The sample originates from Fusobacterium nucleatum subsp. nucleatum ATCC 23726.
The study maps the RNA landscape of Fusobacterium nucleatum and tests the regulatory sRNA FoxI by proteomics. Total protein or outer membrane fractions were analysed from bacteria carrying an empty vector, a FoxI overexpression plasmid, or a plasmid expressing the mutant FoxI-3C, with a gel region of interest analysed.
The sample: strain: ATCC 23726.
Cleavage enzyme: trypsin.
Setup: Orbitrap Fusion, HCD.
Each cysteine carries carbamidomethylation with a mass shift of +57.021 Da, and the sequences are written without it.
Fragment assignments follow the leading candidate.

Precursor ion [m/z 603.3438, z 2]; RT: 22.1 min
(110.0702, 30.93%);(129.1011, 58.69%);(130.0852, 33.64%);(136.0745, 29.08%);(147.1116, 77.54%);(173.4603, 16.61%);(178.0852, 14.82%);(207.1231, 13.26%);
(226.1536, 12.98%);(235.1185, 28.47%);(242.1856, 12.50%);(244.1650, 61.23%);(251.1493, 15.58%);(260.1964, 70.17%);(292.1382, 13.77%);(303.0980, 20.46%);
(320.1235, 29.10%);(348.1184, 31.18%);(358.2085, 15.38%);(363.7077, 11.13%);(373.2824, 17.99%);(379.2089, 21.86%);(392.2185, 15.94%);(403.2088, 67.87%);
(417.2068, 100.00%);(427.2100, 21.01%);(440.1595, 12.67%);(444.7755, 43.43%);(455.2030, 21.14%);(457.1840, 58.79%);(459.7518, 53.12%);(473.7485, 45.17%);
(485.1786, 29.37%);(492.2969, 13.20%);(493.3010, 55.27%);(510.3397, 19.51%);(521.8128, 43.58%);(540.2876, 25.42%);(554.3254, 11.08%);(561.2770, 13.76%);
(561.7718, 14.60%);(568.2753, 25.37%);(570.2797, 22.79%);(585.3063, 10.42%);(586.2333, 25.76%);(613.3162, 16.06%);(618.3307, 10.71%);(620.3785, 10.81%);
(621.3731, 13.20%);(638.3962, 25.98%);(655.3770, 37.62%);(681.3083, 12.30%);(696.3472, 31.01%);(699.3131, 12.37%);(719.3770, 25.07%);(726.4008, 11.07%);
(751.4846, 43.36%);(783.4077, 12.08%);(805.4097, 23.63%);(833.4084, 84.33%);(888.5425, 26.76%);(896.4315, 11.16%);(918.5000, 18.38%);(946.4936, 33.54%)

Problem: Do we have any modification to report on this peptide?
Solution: No, nothing to report.

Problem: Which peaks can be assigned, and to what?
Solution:
  110.0702 immonium H
  129.1011 y1-H2O
  130.0852 y1-NH3
  136.0745 immonium Y
  147.1116 y1
  207.1231 internal PH-CO
  235.1185 internal PH
  242.1856 y2-H2O
  251.1493 internal HI
  260.1964 y2
  292.1382 internal GPH
  373.2824 y3
  379.2089 internal HIQ
  417.2068 b7^2
  427.2100 a4
  444.7755 y7^2
  455.2030 b4
  473.7485 b8^2
  492.2969 internal IQHL
  493.3010 y8^2
  510.3397 y4
  521.8128 y9^2
  621.3731 y5-NH3
  638.3962 y5
  696.3472 b6
  726.4008 internal PHIQHL
  751.4846 y6
  805.4097 a7
  833.4084 b7
  888.5425 y7
  918.5000 a8
  946.4936 b8

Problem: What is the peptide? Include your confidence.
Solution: YGPHIQHLLK, 0.99

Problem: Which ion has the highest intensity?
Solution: It is b7^2 at m/z 417.2068: the first 7 residues (YGPHIQH), charge 2+.

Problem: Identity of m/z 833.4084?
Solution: m/z 833.4084, ion b7, the first 7 residues (YGPHIQH), charge 1+.

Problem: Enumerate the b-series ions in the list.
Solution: b4, b6, b7 and b8.